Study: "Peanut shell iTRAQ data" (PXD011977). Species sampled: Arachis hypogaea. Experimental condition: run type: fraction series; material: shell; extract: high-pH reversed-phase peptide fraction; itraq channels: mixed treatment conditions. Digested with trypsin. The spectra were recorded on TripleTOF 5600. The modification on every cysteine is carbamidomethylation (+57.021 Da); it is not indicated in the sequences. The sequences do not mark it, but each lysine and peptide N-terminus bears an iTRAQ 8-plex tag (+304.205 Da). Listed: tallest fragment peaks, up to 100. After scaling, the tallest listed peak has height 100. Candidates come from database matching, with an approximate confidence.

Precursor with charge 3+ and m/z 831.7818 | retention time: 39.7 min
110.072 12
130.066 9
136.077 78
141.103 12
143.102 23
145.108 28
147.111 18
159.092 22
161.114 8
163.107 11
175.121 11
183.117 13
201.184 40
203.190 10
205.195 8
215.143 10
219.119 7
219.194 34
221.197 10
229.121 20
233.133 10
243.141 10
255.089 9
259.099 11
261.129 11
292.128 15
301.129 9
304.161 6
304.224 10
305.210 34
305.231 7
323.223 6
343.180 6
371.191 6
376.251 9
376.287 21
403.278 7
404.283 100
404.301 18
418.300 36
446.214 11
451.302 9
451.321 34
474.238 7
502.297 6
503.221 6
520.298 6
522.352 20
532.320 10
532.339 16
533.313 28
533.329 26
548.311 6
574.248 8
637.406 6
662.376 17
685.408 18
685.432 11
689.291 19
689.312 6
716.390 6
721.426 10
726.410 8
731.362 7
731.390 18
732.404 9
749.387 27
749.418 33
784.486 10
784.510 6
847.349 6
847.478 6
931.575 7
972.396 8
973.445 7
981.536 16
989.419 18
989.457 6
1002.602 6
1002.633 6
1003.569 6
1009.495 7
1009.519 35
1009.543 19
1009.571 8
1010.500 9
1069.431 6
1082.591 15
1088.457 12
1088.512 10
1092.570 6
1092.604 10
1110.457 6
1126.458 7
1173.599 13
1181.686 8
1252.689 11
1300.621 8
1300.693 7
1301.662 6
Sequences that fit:
  VPGYQQDWNVAFVYAK [confident]
Mods: only the fixed ones; Monoisotopic mass: 2492.3314 Da; Precursor mass error: -3.1 ppm; Explained intensity: 25%; Protein match: Beta-glucosidase (Ahy_B05g075276, A0A444Z0X0); Location: 368-383; Neutral mass: 2492.324 Da; Order not fixed by the main ion series: P2-Y4, Q5-D7, W8-V10
Assignments: {"451.321": "y1", "522.352": "y2", "685.408": "y3", "784.486": "y4", "931.575": "y5", "1002.602": "y6", "404.283": "b1", "721.426": "b4", "1092.570": "b7", "376.287": "a1", "689.291": "internal PGYQQD", "136.077": "Imm-Y", "159.092": "Imm-W"}